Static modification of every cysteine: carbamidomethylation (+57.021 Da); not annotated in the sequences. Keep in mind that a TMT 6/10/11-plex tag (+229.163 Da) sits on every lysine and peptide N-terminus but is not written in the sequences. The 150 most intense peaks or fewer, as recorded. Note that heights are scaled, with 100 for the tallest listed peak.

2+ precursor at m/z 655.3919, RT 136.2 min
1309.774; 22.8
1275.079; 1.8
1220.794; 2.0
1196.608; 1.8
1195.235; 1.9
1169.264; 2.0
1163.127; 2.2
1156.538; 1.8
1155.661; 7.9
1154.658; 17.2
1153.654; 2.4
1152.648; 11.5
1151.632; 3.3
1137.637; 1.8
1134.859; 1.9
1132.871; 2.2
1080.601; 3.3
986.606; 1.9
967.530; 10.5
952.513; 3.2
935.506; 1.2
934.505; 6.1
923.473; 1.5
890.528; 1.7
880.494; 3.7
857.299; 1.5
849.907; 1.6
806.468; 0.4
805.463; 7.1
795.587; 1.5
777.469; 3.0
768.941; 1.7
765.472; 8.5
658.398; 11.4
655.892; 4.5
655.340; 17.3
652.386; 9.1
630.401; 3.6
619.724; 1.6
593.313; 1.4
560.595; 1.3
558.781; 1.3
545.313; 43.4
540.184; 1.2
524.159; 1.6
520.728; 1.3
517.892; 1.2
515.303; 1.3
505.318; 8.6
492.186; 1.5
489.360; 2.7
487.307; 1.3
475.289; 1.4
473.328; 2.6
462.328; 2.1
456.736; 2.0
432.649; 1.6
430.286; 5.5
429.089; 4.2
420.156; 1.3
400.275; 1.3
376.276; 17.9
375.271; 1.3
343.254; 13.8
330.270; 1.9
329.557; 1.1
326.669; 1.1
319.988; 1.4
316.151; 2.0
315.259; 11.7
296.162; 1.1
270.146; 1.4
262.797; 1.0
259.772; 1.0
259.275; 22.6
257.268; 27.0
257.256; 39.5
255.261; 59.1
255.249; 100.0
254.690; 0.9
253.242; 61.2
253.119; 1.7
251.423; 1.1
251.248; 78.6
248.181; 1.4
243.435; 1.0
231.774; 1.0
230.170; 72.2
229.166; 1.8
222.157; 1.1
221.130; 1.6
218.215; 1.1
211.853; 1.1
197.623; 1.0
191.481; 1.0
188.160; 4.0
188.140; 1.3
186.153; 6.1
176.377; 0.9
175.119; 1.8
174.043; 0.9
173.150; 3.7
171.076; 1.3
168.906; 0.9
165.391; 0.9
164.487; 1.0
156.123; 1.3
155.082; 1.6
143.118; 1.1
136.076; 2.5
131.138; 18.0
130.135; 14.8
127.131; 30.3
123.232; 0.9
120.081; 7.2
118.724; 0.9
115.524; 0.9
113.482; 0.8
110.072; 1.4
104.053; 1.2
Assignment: LSDLFEK
Posterior probability: 0.99
Next best: nothing close
PTMs: only the fixed ones
Formula: C55[13C]8H102N10[15N]2O17
Precursor error: -0.2 ppm
Explained intensity: 36%
Bond coverage: 6 of 6
Source protein: Sorting nexin (A0A3Q2CCK5)
Position in protein: 263-269
Neutral mass: 1308.769 Da
Order not fixed by the main ion series: none
Fragment ions: 120.081 [Imm-F], 127.131 [reporter], 130.135 [reporter], 131.138 [reporter], 230.170 [whole tag], 315.259 [a1], 316.151 [int. SDL], 343.254 [b1], 376.276 [y1], 430.286 [b2], 487.307 [y2-H2O], 505.318 [y2], 545.313 [b3], 630.401 [a4], 652.386 [y3], 658.398 [b4], 765.472 [y4], 777.469 [a5], 805.463 [b5], 806.468 [b5 isotope], 880.494 [y5], 934.505 [b6], 935.506 [b6 isotope], 967.530 [y6], 1309.774 [precursor]

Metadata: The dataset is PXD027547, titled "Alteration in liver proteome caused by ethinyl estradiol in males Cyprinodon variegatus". In terms of species, the sample is from Cyprinodon variegatus. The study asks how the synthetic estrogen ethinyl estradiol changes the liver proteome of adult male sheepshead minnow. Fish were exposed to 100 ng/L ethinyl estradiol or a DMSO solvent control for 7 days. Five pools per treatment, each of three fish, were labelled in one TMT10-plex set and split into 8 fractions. Sample details: run type: fraction series; material: liver; sex: male; TMT mix: 5 ethinyl estradiol 100 ng/L pools and 5 solvent control (DMSO) pools; time: 7 days exposure. For digestion, trypsin was used. Acquired on LTQ Orbitrap Elite.